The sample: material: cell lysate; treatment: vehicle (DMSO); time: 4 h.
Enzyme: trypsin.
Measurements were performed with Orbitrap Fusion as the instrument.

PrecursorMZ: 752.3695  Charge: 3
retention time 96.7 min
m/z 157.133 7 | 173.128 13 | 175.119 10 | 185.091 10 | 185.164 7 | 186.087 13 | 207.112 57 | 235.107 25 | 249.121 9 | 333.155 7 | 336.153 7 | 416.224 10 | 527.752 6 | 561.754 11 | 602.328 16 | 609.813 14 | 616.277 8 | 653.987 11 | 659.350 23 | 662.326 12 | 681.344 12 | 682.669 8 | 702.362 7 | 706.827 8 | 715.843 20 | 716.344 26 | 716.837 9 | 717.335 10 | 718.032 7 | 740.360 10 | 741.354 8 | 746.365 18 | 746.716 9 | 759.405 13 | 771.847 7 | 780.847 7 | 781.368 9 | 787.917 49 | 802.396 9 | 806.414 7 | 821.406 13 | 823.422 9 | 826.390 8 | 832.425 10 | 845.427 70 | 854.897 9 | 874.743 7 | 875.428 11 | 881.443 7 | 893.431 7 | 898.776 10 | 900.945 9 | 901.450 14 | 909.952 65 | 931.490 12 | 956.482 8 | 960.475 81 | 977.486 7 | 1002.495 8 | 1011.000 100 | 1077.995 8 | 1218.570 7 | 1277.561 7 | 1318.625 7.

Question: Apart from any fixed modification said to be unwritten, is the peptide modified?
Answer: No, none to report.

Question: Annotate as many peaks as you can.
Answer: 175.119 -> y1 | 602.328 -> y5 | 609.813 -> y10++ | 659.350 -> y11++ | 759.405 -> y13++ | 787.917 -> y14++ | 845.427 -> y15++ | 909.952 -> y16++ | 960.475 -> y17++ | 1011.000 -> y18++ | 235.107 -> b2 | 336.153 -> b3 | 900.945 -> y16-H2O++ | 1002.495 -> y18-NH3++ | 875.428 -> b16-NH3++ | 207.112 -> a2 | 746.365 -> p-H2O+++ | 186.087 -> NA internal | 249.121 -> TF internal | 901.450 -> y16-H2O++ 13C

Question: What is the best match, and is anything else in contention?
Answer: AYTTEDGSIVTFRPDLNAER (99%)